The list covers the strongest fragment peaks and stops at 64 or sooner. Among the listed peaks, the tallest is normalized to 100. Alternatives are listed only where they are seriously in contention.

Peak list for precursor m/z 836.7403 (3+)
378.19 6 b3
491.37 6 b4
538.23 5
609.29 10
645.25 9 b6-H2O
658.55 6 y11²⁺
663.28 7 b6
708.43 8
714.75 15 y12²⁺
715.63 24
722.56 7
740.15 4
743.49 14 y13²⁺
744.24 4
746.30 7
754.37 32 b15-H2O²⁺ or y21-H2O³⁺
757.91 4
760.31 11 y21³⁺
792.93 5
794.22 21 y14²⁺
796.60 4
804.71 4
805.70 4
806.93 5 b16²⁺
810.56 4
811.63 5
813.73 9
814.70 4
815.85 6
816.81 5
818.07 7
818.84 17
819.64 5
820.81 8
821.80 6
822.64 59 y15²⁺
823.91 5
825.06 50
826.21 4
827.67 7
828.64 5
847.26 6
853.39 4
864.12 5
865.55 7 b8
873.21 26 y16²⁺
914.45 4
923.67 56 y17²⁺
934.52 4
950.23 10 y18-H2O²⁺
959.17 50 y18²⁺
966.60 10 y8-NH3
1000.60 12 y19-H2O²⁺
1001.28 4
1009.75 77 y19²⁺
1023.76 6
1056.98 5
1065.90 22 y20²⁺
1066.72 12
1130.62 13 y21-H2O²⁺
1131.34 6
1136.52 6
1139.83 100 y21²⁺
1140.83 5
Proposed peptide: TEFLTATTGTGLMNSSFDAYKPR
Match confidence: very strong, 99%
Formula: C110H170N28O37S
Precursor mass error: -0.5 ppm
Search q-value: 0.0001
Order taken from the database: T1-E2, M13-S16, F17-R23

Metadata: Species in the dataset: Bathymodiolus thermophilus and Bathymodiolus azoricus. Sample details: material: gill tissue. Digestion enzyme: trypsin. Fragment m/z values are accurate only to about 0.5.